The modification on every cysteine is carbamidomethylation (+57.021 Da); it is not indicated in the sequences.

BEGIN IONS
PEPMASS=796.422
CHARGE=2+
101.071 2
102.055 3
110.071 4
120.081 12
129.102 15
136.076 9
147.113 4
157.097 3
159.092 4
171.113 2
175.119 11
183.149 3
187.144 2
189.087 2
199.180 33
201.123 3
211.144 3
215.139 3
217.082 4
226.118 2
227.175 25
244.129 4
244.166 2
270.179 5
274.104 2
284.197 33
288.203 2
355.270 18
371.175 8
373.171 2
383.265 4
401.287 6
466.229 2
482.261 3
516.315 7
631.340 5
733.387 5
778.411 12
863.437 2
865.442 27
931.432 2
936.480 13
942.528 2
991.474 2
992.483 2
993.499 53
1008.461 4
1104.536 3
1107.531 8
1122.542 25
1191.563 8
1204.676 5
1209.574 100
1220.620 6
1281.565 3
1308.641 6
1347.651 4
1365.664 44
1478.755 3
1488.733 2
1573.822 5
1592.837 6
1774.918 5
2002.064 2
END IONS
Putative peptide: LLGVSEGASFDDILR - 99%
Molecular formula: C70H114N18O24 | Calculated mass: 1590.8253 Da | Intensity explained: 81% | Backbone bonds with an ion: 14 of 14 | Stretches of unproven order: none
Interpreted peaks:
1209.57,y11
993.50,y9
1365.66,y13
284.20,b3
199.18,a2
865.44,y7
227.18,b2
1122.54,y10
355.27,a4
129.10,internal-GV-CO
936.48,y8
120.08,immonium F
778.41,y6
175.12,y1
1191.56,b12
516.32,y4
401.29,y3
1308.64,y12
631.34,y5
270.18,internal-LGV
383.27,b4
244.13,internal-GVS
1347.65,y13-H2O
217.08,internal-SE
102.06,immonium E
157.10,internal-GV
1478.76,y14
1104.54,y10-H2O
288.20,y2
274.10,internal-SEG
189.09,internal-SE-CO
171.11,internal-LG
373.17,internal-GVSE
226.12,internal-GVS-H2O

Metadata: Origin (species): Nicotiana benthamiana. Sample conditions: material: leaf nuclear fractions and isolated Cajal bodies; extract: fluorescence-activated sorted nuclei and particles, crosslink reversed; method: label-free, Orbitrap Exploris 480, top20 HCD; pooled peak list. Proteins were subjected to digestion with trypsin. Processing: isotope clusters collapsed and converted to charge 1; other peaks left as measured.